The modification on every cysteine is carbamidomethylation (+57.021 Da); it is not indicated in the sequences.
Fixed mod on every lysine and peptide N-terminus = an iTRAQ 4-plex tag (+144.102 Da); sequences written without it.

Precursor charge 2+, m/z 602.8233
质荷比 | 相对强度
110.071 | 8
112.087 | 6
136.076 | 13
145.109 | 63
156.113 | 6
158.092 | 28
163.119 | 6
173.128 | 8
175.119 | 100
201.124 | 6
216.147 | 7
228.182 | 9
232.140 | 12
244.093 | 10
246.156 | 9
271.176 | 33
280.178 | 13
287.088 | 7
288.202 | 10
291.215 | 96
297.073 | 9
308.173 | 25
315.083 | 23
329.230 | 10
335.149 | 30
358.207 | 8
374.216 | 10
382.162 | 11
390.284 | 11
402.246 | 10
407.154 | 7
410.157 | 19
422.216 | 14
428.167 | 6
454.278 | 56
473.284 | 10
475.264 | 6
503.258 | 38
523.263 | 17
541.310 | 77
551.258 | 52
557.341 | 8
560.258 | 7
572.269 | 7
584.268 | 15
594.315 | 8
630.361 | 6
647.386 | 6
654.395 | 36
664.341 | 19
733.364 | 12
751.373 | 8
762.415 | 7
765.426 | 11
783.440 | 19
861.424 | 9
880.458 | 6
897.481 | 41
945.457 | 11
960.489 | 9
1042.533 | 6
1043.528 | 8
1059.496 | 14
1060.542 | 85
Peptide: YNELSYK
Match confidence: 0.99
Modifications: only the fixed ones | Intensity explained: 49% | Species: Mus musculus | Observed mass: 1203.632 Da | Residues the ladder does not order: none
Explained peaks:
ion	m/z
immonium Y	136.076
whole tag	145.109
int LS-CO	173.128
int LS	201.124
int NE	244.093
a1	280.178
y1	291.215
b1	308.173
b2	422.216
y2	454.278
a3	523.263
y3	541.310
b3	551.258
precursor-NH3++	594.315
y4	654.395
b4	664.341
b5-H2O	733.364
b5	751.373
y5-H2O	765.426
y5	783.440
y6-NH3	880.458
y6	897.481

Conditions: Material from Mus musculus was analysed. Proteolysis was carried out with trypsin. The spectra were recorded on Q Exactive.